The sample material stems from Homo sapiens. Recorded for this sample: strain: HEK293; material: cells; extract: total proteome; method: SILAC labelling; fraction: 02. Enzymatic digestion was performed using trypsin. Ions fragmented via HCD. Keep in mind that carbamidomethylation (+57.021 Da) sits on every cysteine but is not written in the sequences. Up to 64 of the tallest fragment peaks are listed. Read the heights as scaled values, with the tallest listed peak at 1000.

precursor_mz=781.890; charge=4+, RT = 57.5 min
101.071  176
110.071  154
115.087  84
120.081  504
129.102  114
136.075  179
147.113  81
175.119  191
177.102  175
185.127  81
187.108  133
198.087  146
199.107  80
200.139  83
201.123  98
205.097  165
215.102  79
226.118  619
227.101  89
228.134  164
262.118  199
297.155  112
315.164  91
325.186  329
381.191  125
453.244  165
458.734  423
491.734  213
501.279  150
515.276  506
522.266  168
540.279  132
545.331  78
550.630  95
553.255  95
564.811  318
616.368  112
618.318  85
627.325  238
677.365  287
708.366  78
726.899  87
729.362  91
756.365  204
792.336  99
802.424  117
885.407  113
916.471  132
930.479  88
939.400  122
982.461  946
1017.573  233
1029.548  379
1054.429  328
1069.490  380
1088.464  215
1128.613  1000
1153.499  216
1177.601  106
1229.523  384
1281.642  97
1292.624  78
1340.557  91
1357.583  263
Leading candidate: VVHSEHLNLVPQVQSVQCSPEESFAFR via the M+1 peak
Certainty: high
Mods: only the fixed ones | Calculated mass: 3122.5244 Da | From protein: Serine/threonine-protein kinase Nek1 (NEK1, Q96PY6) | Residues: 990-1016 | Protein's organism: Homo sapiens | Precursor neutral mass: 3123.531 Da (M+1 peak) | Stretches of unproven order: V1-L7, P11-Q12, Q14-V16, F24-F26
Fragment ions: {"imm. Q": 101.071, "imm. H": 110.071, "imm. F": 120.081, "y1": 175.119, "internal SV": 187.108, "internal PE-CO": 199.107, "internal LN-CO": 200.139, "internal PQ": 226.118, "internal PE": 227.101, "internal LN": 228.134, "internal VQS-H2O": 297.155, "internal VQS": 315.164, "internal VPQ": 325.186, "internal PQVQ": 453.244, "b8++": 458.734, "y8++": 491.734, "b9++": 515.276, "internal PQVQS": 540.279, "b10++": 564.811, "y5": 627.325, "b12++": 677.365, "b13++": 726.899, "y6": 756.365, "b7": 802.424, "y7": 885.407, "y8": 982.461, "b9": 1029.548, "y9": 1069.490, "b10": 1128.613, "y10": 1229.523, "b23++": 1292.624, "y11-NH3": 1340.557, "y11": 1357.583}